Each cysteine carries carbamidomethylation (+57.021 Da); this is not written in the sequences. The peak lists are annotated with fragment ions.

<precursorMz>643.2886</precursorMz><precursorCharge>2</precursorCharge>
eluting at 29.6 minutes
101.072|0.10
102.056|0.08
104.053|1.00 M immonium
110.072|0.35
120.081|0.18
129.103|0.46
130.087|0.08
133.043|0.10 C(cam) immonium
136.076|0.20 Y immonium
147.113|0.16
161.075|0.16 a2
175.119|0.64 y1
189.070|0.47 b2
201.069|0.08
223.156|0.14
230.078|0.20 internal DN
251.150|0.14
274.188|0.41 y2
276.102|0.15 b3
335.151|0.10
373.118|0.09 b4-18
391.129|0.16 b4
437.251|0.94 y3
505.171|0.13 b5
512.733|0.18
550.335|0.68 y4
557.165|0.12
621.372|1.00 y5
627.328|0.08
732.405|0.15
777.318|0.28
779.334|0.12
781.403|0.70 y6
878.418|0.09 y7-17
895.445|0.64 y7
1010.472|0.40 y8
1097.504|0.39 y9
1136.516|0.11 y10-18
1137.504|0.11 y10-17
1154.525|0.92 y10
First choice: MGSDNCALYVR (confidence 99%)
Mods: only the fixed ones; Molecular formula: C52H84N16O18S2; Calculated mass: 1284.5591 Da; Error: +2.8 ppm; Intensity explained: 78%; Bonds covered: 10 of 10; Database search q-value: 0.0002; From protein: Uncharacterized protein LOC116290231 (LOC116290231, A0A6P8HK77); Position in protein: 784-794; Neutral mass: 1284.563 Da; Stretches of unproven order: none

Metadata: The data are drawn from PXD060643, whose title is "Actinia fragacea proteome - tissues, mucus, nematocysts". The analysed material came from Actinia fragacea. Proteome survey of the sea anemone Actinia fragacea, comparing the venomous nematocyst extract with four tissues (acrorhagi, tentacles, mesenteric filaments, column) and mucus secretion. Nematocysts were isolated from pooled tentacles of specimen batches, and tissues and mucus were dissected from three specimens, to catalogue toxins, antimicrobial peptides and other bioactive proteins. Conditions of this sample: extract: SDT buffer protein extract, trypsin digest. The protein sample was treated with trypsin for digestion. The instrument in this experiment was Q Exactive HF; ions were fragmented by HCD.